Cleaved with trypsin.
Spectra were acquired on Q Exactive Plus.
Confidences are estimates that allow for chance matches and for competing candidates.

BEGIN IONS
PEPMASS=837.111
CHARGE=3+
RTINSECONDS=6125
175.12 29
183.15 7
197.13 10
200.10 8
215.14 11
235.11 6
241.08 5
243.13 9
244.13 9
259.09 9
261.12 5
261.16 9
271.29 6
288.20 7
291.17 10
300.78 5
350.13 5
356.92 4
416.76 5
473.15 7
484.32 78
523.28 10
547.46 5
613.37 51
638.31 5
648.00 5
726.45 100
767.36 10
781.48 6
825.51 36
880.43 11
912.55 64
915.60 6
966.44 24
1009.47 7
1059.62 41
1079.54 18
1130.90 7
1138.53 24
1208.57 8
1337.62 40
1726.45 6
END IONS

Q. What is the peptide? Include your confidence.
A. AGAPPTNLDEIEELFSVIEPVIR 99%

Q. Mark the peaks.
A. 175.12 [y_1]; 197.13 [int(PV)]; 200.10 [b_3]; 215.14 [int(EI-CO)]; 235.11 [int(FS)]; 241.08 [int(EE-H2O)]; 243.13 [int(EI)]; 259.09 [int(EE)]; 288.20 [y_2]; 484.32 [y_4]; 523.28 [int(PPTNL)]; 613.37 [y_5]; 638.31 [int(PPTNLD)]; 726.45 [y_6]; 825.51 [y_7]; 912.55 [y_8]; 966.44 [b_10]; 1059.62 [y_9]; 1079.54 [b_11]; 1208.57 [b_12]; 1337.62 [b_13]

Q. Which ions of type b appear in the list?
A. b3, b10, b11, b12 and b13.